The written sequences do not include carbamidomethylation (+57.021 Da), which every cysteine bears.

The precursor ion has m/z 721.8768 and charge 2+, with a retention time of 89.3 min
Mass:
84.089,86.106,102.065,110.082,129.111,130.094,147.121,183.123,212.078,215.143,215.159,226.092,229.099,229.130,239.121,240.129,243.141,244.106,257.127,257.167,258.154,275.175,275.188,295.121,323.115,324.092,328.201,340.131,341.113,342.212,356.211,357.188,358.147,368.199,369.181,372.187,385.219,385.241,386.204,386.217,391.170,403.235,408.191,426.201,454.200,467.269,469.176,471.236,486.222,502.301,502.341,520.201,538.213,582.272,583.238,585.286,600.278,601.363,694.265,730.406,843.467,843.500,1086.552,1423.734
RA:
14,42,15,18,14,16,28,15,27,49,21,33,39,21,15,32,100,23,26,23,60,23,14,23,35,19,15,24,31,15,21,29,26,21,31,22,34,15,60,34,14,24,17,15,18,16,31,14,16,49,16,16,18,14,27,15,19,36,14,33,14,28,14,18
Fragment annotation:
  386.204 y3-NH3
  215.143 a2
  502.301 y4
  601.363 y5
  385.219 y3-H2O
  730.406 y6
  843.500 y7
  583.238 b5-NH3
  403.235 y3
  275.175 y2
  600.278 b5
  454.200 b4-NH3
  486.222 int(NELE)
Rank 1: LENNELEVVQQK
Certainty: 99%
Modified residues: none | Molecular formula: C61H103N17O23 | Explained intensity: 26% | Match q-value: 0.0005 | Source protein: ATP F0F1 synthase subunit delta (DD751_05700, A0A496H3X2) | Protein positions: 118-129 | Neutral mass: 1441.739 Da

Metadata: Conditions of this sample: organism: Helicobacter pylori. The sample was digested using trypsin.